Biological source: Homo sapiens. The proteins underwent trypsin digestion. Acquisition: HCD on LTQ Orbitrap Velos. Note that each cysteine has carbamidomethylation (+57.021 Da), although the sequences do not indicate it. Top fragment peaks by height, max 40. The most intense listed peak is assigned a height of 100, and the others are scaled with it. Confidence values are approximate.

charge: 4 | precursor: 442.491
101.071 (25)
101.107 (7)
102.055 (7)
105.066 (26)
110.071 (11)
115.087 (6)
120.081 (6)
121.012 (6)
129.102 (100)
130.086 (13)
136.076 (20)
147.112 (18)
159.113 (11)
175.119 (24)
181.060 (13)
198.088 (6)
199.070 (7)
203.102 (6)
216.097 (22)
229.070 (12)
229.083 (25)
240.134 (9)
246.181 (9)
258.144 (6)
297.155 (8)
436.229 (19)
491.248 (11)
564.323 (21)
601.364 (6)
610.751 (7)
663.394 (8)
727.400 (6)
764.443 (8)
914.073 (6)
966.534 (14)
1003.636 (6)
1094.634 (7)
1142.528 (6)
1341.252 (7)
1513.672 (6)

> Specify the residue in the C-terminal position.
The residue is arginine (R).

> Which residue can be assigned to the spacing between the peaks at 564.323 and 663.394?
The step is 99.071; valine (V) has residue mass 99.068 and matches it.

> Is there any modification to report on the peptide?
No, nothing to report.

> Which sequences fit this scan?
  VSQQTEKTTTVKFNR | very high, 99%

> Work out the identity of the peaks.
- 175.12: y1
- 436.23: y3
- 564.32: y4
- 663.39: y5
- 764.44: y6
- 966.53: y8
- 1094.63: y9
- 297.16: b3-H2O
- 159.11: a2
- 101.07: imm Q
- 101.11: imm K
- 102.06: imm E
- 120.08: imm F

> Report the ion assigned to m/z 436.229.
The peak at m/z 436.229 belongs to y3, i.e. the last 3 residues (FNR), charge 1+.